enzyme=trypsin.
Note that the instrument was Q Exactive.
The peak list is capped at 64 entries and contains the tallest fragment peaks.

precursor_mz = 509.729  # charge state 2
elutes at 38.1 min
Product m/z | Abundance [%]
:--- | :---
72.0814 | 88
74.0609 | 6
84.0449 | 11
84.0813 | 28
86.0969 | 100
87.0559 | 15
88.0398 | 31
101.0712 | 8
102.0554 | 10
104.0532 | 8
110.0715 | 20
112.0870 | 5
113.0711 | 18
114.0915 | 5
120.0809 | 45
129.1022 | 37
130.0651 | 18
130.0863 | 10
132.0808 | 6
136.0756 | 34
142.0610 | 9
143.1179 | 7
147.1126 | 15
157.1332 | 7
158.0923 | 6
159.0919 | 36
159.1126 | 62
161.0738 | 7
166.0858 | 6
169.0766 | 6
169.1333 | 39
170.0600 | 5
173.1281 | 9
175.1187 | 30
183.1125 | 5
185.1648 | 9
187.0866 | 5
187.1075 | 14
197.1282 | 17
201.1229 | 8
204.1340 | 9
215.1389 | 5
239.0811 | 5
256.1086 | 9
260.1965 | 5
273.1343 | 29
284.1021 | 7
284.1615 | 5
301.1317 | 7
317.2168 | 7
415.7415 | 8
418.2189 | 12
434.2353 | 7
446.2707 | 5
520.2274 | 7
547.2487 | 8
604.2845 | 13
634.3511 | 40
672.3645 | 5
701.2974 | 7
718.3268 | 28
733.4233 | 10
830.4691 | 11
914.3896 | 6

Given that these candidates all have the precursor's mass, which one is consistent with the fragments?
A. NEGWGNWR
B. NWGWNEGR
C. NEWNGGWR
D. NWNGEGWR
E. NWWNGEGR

Candidate D.

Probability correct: 95%
Assignments:
84.0449 imm E-H2O
87.0559 a1
102.0554 imm E
112.0870 imm R-NH3
158.0923 y1-NH3
159.0919 imm W
175.1187 y1
273.1343 a2
284.1021 b2-NH3
301.1317 b2
418.2189 y3
604.2845 y5
701.2974 y6-NH3
718.3268 y6